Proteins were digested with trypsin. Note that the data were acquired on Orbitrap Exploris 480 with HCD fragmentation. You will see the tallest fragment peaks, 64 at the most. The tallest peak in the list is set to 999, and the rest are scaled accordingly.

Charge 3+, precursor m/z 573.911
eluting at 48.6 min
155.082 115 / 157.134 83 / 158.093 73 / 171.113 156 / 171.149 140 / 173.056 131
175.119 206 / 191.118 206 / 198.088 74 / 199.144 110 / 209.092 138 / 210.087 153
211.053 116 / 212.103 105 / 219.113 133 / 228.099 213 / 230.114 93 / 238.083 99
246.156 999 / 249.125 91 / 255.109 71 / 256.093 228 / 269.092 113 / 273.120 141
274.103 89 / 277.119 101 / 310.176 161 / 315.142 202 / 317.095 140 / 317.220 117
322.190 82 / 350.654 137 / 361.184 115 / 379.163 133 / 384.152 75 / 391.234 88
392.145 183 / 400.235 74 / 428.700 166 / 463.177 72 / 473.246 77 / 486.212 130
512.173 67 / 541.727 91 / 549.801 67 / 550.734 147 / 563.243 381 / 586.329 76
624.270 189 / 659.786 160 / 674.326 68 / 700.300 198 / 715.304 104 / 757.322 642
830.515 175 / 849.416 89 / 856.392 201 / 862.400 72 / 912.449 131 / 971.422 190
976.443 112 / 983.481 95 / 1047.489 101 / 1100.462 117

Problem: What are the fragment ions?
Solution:
- 158.093: y1-NH3
- 173.056: b2
- 175.119: y1
- 191.118: int. AF-CO
- 212.103: int. TQ-H2O
- 219.113: int. AF
- 230.114: int. TQ
- 246.156: y2
- 249.125: int. FE-CO
- 256.093: b3-H2O
- 273.120: y5-H2O++
- 274.103: b3
- 277.119: int. FE
- 350.654: y6++
- 361.184: y3
- 379.163: y7++
- 384.152: b4-H2O
- 392.145: int. FED
- 428.700: y8++
- 486.212: y9++
- 541.727: y10-H2O++
- 550.734: y10++
- 563.243: y5
- 624.270: y11++
- 659.786: y12++
- 700.300: y6
- 715.304: y13-NH3++
- 757.322: y7
- 856.392: y8
- 971.422: y9
- 1100.462: y10

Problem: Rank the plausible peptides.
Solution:
- DGTQAFEDVGHSDDAR | very strong

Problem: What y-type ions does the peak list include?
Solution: y1, y2, y3, y5, y6, y7, y8, y9, y10, y11 and y12.

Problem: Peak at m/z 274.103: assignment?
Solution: The peak at m/z 274.103 is assigned to b3, which represents the first 3 residues (DGT), charge 1+.

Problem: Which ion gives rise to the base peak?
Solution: The annotation at m/z 246.156 is y2, which stands for the last 2 residues (AR), charge 1+.